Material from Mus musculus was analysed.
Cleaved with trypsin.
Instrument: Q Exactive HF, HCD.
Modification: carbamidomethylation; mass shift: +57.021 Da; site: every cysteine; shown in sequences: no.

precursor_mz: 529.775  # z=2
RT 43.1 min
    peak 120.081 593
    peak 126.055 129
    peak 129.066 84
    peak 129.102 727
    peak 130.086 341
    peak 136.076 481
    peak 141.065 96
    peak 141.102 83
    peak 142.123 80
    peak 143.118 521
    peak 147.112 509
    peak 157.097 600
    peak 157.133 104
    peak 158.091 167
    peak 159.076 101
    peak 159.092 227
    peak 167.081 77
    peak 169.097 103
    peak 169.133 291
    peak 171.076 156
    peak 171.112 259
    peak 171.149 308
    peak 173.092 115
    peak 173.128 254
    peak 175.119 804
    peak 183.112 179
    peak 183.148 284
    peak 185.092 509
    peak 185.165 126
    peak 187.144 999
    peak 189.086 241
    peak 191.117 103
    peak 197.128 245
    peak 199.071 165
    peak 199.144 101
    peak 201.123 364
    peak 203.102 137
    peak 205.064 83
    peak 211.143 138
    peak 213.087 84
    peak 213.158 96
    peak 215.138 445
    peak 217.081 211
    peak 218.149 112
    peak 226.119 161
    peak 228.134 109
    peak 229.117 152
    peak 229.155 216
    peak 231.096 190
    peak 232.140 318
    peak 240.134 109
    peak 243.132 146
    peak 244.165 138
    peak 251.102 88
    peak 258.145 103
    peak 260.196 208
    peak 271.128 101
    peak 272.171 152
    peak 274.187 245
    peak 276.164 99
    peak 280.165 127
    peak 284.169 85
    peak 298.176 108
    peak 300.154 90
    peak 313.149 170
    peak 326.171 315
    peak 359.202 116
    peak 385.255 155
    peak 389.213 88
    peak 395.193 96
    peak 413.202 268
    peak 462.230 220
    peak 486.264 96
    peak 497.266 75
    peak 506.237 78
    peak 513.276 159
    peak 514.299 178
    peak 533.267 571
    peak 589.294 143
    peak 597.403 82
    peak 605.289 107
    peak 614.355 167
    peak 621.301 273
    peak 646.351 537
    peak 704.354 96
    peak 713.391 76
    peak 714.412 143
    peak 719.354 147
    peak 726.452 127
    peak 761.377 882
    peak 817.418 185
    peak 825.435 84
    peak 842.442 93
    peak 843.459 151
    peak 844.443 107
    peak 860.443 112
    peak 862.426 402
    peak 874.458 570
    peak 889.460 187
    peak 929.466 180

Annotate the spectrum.
175.119: y1 +R, 232.140: y2 +G, 462.230: y4 +TE, 533.267: y5 +A, 646.351: y6 +L, 761.377: y7 +D, 874.458: y8 +L, 486.264: y9^2 +P, 185.092: b2 +SP, 298.176: b3 +L, 413.202: b4 +D, 158.091: y1-NH3, 167.081: b2-H2O, 280.165: b3-H2O, 395.193: b4-H2O, 157.097: a2, 300.154: int DLA, 326.171: int PLD

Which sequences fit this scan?
SPLDLATEGR (near certain, 99%)

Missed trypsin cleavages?
None present.

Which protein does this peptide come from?
E3 ubiquitin-protein ligase MIB2 (Mib2, Q8R516), residues 788 to 797.

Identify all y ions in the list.
y1, y2, y4, y5, y6, y7, y8 and y9.

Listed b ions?
b2, b3 and b4.